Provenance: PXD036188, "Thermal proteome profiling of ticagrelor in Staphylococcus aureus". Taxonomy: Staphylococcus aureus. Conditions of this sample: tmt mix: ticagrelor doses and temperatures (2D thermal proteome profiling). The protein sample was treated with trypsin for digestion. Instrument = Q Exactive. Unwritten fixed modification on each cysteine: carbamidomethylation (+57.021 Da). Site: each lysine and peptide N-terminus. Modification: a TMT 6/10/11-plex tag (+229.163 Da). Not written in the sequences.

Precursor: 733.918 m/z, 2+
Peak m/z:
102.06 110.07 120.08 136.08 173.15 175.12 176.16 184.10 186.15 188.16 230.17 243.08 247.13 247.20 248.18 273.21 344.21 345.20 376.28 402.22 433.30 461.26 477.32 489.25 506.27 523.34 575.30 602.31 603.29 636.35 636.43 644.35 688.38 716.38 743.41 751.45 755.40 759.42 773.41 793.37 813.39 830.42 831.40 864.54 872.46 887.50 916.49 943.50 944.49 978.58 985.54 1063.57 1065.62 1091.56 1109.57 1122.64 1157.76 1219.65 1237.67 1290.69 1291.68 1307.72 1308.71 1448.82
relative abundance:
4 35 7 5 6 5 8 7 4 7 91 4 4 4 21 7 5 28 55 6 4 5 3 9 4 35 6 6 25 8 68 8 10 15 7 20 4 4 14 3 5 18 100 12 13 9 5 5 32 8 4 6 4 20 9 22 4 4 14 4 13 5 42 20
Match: N(+0.98)GSNLDLFK
Match confidence: firm, 99%
Chemical formula: C60[13C]8H109N13[15N]2O20 | Monoisotopic mass: 1465.8182 Da | Cleavages seen: 8 of 8 | Taxon: Staphylococcus aureus
Fragment annotation: 831.40 b6, 230.17 whole tag, 636.43 y3, 376.28 y1, 523.34 y2, 944.49 b7, 345.20 b1, 603.29 b4, 1122.64 y8, 751.45 y4, 1091.56 b8, 716.38 b5, 864.54 y5, 688.38 a5, 489.25 b3, 978.58 y6, 120.08 Imm-F, 402.22 b2, 1063.57 a8, 575.30 a4, 813.39 b6-H2O, 461.26 a3, 916.49 a7, 1065.62 y7